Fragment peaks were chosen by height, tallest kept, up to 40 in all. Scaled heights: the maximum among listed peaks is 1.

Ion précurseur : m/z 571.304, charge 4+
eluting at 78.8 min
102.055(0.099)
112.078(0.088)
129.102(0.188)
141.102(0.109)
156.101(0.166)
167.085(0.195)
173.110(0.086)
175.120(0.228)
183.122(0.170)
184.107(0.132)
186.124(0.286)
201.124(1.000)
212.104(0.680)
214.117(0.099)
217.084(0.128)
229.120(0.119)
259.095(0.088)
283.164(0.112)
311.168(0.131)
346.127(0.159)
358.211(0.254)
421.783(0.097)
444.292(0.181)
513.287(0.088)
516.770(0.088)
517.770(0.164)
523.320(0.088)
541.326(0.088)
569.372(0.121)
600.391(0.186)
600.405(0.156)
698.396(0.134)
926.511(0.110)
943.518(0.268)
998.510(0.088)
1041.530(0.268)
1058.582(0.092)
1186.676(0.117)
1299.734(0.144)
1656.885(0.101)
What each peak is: 102.06 -> immonium E; 175.12 -> y(1); 184.11 -> internal PN-CO; 186.12 -> internal NV-CO; 201.12 -> a(2); 212.10 -> internal PN; 214.12 -> internal NV; 229.12 -> b(2); 311.17 -> internal PNV; 358.21 -> y(6)++; 444.29 -> y(4); 600.39 -> y(5); 698.40 -> y(6)-NH3; 926.51 -> y(8)-NH3; 943.52 -> y(8); 1041.53 -> y(9)-NH3; 1186.68 -> y(10); 1299.73 -> y(11); 1656.89 -> y(14)
Proposed sequence: DIPNVSEEVLKDLDDRGIVR, 0.90
PTMs: none | Formula: C97H164N28O35 | Theoretical neutral mass: 2281.1914 Da | Source protein: DNA-directed RNA polymerase subunit beta (rpoB, Q8NT26) | Residues: 760-779 | Observed mass: 2281.187 Da | Order taken from the database: D1-I2, P3-S6, E7-V9, K11-D12, L13-D14, G17-V19

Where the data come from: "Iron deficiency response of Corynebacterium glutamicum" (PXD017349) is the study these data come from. Sampled organism(s): Corynebacterium glutamicum ATCC 13032. The study examines how the soil bacterium Corynebacterium glutamicum adjusts its proteome to iron limitation during growth in glucose minimal medium. Wild-type cells were grown with regular (36 µM) or low (1 µM) iron in biological triplicates, with technical replicates, and harvested in late exponential phase. They were analysed by shotgun nanoLC-MS/MS and SWATH-MS quantification. Sample details: strain: ATCC 13032; genotype: wild type; material: cells; medium: glucose minimal medium; time: late exponential phase; treatment: regular iron; dose: 36 µM iron. The digest was prepared with trypsin. Spectrometer: TripleTOF 6600.